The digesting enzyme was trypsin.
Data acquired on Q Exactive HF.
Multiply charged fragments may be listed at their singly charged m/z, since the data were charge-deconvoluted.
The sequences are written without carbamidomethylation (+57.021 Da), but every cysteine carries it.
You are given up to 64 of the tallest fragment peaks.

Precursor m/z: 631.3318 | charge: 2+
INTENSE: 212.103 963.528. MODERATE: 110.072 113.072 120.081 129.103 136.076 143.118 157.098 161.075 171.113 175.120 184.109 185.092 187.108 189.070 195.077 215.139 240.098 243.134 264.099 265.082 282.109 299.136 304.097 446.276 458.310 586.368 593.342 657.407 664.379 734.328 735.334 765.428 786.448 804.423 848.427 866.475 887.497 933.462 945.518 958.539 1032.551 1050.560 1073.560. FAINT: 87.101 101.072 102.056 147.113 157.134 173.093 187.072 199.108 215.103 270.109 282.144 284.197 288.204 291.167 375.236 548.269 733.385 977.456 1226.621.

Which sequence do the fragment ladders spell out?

The precursor appears at m/z 631.3318 with charge 2+; its neutral mass is 1260.649 Da.

From a start of water plus a proton (19.018), the y ions read from the C-terminal end:
y1 175.120: +156.102 = R
y3 375.236: +200.116 = a gap consistent with L/I + S, or T + V
y4 446.276: +71.040 = A
y5 593.342: +147.066 = F
y6 664.379: +71.037 = A
y7 765.428: +101.049 = T
y8 866.475: +101.047 = T
y9 963.528: +97.053 = P
y10 1050.560: +87.032 = S
Intact peptide (MH+) less the final y ion: 211.10 = a gap consistent with N + P

In the b series, reading runs from the N-terminus and begins at a proton (1.007):
b2 212.103: +211.096 = a gap consistent with N + P
b3 299.136: +87.033 = S

Sequence with mass gaps: <gap 211.096>SPTTAFA<gap 200.116>R.

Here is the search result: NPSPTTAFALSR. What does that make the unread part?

211.096: NP, 211.096 by calculation
200.116: LS, 200.116 by calculation
Total: 1260.646 Da calculated, 1260.649 Da from the precursor.

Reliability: 99%
Fragment matches:
imm. F 120.081
internal PS-CO 157.098
internal PT-CO 171.113
internal TA 173.093
y(1) 175.120
a(2) 184.109
internal PS 185.092
b(2)-NH3 195.077
internal PT 199.108
b(2) 212.103
b(3)-NH3 282.109
internal PSP 282.144
b(3) 299.136
y(3) 375.236
y(4) 446.276
y(5) 593.342
y(6) 664.379
y(7) 765.428
y(8) 866.475
y(9)-H2O 945.518
y(9) 963.528
y(10)-H2O 1032.551
y(10) 1050.560